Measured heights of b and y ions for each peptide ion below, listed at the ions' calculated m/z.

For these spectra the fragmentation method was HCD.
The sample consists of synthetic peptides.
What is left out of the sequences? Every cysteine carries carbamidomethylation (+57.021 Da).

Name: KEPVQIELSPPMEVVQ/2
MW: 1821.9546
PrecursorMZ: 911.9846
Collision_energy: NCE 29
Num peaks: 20
147.076 999 y1
246.145 538 y2
258.145 75 b2
345.213 56 y3
454.266 91 b4
561.314 60 b10(2+)
582.325 58 b5
609.840 100 b11(2+)
675.360 105 b12(2+)
695.409 190 b6
739.882 421 b13(2+)
789.416 300 b14(2+)
799.402 694 y7
824.451 139 b7
838.950 124 b15(2+)
886.434 67 y8
937.535 245 b8
1024.567 722 b9
1121.620 74 b10
1577.824 62 b14

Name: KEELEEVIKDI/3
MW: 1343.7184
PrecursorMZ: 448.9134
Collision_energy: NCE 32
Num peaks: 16
132.102 110 y1
244.658 62 y4(2+)
247.129 61 y2
258.145 197 b2
294.192 84 y5(2+)
315.161 15 b5(2+)
375.224 999 y3
387.187 323 b3
488.308 630 y4
500.271 542 b4
587.376 177 y5
607.319 34 b10(2+)
629.314 357 b5
716.419 112 y6
758.357 384 b6
857.425 47 b7

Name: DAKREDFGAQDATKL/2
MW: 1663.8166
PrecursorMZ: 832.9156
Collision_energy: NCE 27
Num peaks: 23
132.102 27 y1
187.071 36 b2
260.197 434 y2
361.245 199 y3
432.282 217 y4
547.309 101 y5
559.765 84 b10(2+)
600.310 84 b5
617.278 240 b11(2+)
652.797 185 b12(2+)
703.321 288 b13(2+)
715.337 330 b6
739.884 58 y13(2+)
767.368 999 b14(2+)
775.402 475 y14(2+)
803.426 71 y8
862.405 98 b7
950.494 178 y9
990.464 83 b9
1118.522 138 b10
1233.549 247 b11
1304.587 167 b12
1405.634 145 b13

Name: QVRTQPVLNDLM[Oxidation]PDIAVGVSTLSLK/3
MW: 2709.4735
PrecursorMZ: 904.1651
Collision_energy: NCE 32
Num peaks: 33
147.113 76 y1
228.134 71 b2
260.197 46 y2
347.229 117 y3
355.701 84 b6(2+)
384.235 26 b3
405.235 194 b7(2+)
460.313 67 y4
461.777 127 b8(2+)
485.283 47 b4
518.799 58 b9(2+)
561.361 51 y5
576.312 461 b10(2+)
613.342 450 b5
632.854 92 b11(2+)
648.393 228 y6
650.380 106 y13(2+)
706.372 89 b12(2+)
723.897 65 y14(2+)
747.461 72 y7
804.483 579 y8
809.463 390 b7
903.551 373 y9
922.547 294 b8
974.588 463 y10
1036.590 118 b9
1087.672 197 y11
1151.617 477 b10
1202.699 98 y12
1264.701 220 b11
1299.752 999 y13
1411.736 336 b12
1446.787 91 y14

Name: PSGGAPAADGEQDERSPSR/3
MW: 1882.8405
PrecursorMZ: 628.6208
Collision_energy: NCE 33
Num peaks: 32
175.119 47 y1
185.092 131 b2
242.114 40 b3
299.135 130 b4
301.672 20 y5(2+)
359.204 33 y3
366.193 171 y6(2+)
370.172 176 b5
423.707 12 y7(2+)
446.236 42 y4
467.225 7 b6
487.736 53 y8(2+)
538.262 14 b7
580.768 890 y10(2+)
602.337 27 y5
609.299 10 b8
638.282 199 y11(2+)
673.800 117 y12(2+)
709.319 87 y13(2+)
724.326 8 b9
731.379 128 y6
757.845 999 y14(2+)
793.364 70 y15(2+)
821.874 75 y16(2+)
846.406 13 y7
850.385 383 y17(2+)
855.372 6 b18(2+)
893.901 567 y18(2+)
974.465 11 y8
1153.476 12 b13
1160.529 30 y10
1275.556 11 y11

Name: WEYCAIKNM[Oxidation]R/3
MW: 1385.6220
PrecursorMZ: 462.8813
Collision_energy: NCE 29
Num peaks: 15
175.119 101 y1
282.650 114 y4(2+)
316.129 103 b2
322.154 54 y2
339.192 57 y5(2+)
374.710 127 y6(2+)
436.197 665 y3
454.726 583 y7(2+)
479.193 38 b3
536.257 747 y8(2+)
564.292 581 y4
600.779 999 y9(2+)
677.376 276 y5
748.413 324 y6
908.444 180 y7

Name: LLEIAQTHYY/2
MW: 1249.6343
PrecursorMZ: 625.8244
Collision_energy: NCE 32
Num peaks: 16
182.081 61 y1
227.175 999 b2
345.145 92 y2
356.218 542 b3
391.677 16 y6(2+)
448.219 11 y7(2+)
469.302 32 b4
482.203 540 y3
540.339 12 b5
583.251 346 y4
711.310 164 y5
782.347 668 y6
895.431 404 y7
906.504 5 b8
1024.473 593 y8
1137.557 122 y9